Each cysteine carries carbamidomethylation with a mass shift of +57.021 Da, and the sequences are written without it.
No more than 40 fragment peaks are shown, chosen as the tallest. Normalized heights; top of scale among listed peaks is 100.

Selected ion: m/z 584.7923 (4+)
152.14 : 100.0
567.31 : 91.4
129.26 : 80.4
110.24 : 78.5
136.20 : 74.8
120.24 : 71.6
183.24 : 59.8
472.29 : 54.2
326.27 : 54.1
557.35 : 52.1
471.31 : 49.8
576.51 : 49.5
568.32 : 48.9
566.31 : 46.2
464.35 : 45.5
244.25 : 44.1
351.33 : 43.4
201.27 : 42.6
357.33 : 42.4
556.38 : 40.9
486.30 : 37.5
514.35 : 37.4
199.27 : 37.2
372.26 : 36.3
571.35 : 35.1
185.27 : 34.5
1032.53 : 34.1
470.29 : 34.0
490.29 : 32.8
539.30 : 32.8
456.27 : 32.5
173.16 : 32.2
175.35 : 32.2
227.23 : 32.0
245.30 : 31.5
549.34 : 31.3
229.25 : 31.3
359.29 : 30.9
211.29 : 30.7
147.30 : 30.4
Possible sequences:
* M(ox)KVDIDTSDKLYADAW(kyn)LGFK (outside chance)
Precursor neutral mass: 2335.140 Da
Matched peaks:
  120.24 immonium F
  136.20 immonium Y
  147.30 y1
  351.33 y3
  464.35 y4
  490.29 b4

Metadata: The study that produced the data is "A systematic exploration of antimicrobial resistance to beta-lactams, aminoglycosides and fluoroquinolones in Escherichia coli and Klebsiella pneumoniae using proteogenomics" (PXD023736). In terms of species, the sample is from Escherichia coli. Sample conditions: material: cell pellet; medium: Mueller-Hinton II broth; time: overnight culture. Cleaved with trypsin. How were the spectra acquired? On Orbitrap Fusion Lumos, using HCD. MS2 resolution: low (0.5 m/z tolerance).